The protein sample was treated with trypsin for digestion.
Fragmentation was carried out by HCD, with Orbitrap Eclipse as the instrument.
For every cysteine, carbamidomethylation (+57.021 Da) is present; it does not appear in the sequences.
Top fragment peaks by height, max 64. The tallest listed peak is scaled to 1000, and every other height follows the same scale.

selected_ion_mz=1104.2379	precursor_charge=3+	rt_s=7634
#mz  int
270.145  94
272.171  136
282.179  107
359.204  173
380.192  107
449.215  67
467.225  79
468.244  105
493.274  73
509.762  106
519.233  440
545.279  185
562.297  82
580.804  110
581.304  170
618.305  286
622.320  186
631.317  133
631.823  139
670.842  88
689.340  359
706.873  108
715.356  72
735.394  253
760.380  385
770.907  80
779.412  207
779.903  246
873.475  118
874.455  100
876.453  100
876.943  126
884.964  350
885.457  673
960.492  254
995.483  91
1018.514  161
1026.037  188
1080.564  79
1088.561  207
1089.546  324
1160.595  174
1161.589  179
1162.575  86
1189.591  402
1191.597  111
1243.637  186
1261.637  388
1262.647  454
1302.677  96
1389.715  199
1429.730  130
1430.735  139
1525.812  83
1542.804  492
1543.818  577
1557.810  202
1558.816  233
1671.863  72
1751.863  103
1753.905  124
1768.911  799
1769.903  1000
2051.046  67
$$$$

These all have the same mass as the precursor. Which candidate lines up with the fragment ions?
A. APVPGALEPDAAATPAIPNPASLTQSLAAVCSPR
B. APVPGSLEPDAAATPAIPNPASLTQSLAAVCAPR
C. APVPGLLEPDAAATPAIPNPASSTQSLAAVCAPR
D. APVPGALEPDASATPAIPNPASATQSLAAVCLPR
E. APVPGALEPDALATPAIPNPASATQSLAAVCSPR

A, APVPGALEPDAAATPAIPNPASLTQSLAAVCSPR. Matches among the b and y ions: 26 for A, 4 for B, 3 for C, 8 for D and 14 for E.

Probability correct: 98%
Peak annotations: 272.171 y2, 359.204 y3, 519.233 y4, 618.305 y5, 689.340 y6, 760.380 y7, 873.475 y8, 960.492 y9, 1088.561 y10, 1189.591 y11, 1302.677 y12, 1389.715 y13, 1557.810 y15, 779.412 y15²⁺, 1671.863 y16, 1768.911 y17, 884.964 y17²⁺, 1080.564 y33³⁺, 493.274 b6, 735.394 b8, 1018.514 b11, 1089.546 b12, 1160.595 b13, 1261.637 b14, 1429.730 b16, 1542.804 b17, 1753.905 b19, 770.907 y15-NH3²⁺, 1751.863 y17-NH3, 876.453 y17-NH3²⁺, 1243.637 b14-H2O, 270.145 int ATP, 282.179 int PAI, 380.192 int PNPA, 467.225 int PNPAS, 468.244 int PGALE, 1161.589 b13 iso1, 1262.647 b14 iso1, 1430.735 b16 iso1, 1543.818 b17 iso1, 1558.816 y15 iso1, 1769.903 y17 iso1